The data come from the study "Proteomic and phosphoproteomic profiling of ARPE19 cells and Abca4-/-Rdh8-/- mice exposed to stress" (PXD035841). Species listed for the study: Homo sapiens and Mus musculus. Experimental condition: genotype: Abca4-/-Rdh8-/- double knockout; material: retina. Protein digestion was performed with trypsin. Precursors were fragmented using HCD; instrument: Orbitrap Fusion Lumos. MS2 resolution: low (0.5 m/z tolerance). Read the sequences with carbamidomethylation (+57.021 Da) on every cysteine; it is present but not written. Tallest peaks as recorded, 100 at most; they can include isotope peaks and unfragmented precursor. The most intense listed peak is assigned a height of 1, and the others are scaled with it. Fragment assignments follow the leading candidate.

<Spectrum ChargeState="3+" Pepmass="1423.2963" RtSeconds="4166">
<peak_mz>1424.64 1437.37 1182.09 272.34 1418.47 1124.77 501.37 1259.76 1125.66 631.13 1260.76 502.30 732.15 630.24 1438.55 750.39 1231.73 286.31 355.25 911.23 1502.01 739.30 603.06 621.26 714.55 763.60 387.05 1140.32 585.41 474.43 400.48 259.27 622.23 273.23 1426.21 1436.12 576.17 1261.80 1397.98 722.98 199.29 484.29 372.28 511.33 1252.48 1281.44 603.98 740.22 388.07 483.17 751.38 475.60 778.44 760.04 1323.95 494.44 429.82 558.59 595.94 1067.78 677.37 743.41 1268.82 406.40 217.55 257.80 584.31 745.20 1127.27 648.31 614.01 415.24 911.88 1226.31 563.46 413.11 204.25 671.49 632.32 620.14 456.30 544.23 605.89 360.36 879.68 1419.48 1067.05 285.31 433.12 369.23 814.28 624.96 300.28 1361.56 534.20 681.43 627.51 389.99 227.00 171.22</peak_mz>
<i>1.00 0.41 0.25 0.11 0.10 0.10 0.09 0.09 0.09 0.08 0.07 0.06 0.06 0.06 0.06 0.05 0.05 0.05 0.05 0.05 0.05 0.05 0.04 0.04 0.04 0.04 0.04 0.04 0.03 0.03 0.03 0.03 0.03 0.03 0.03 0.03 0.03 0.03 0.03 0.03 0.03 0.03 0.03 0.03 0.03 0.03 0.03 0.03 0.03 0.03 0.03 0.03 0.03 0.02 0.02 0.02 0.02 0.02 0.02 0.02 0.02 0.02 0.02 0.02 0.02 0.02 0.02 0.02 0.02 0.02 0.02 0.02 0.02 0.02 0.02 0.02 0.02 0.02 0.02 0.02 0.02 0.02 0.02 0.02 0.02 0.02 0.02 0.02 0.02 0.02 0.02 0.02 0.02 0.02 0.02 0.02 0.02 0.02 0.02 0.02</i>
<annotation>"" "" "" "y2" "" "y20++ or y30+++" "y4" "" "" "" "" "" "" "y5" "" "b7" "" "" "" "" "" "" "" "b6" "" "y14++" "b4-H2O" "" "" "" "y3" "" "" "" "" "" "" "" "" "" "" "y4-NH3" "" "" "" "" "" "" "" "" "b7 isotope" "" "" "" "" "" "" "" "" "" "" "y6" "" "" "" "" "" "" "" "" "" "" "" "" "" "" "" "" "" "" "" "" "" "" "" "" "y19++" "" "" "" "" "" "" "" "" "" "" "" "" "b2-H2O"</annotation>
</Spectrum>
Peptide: TSESSEEFLEEEPEQGVIDFEDESGDKDAQPALETQPR
Assignment confidence: 90%
Chemical formula: C179H271N45O76
Matched intensity: 14%
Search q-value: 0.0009
Species: Mus musculus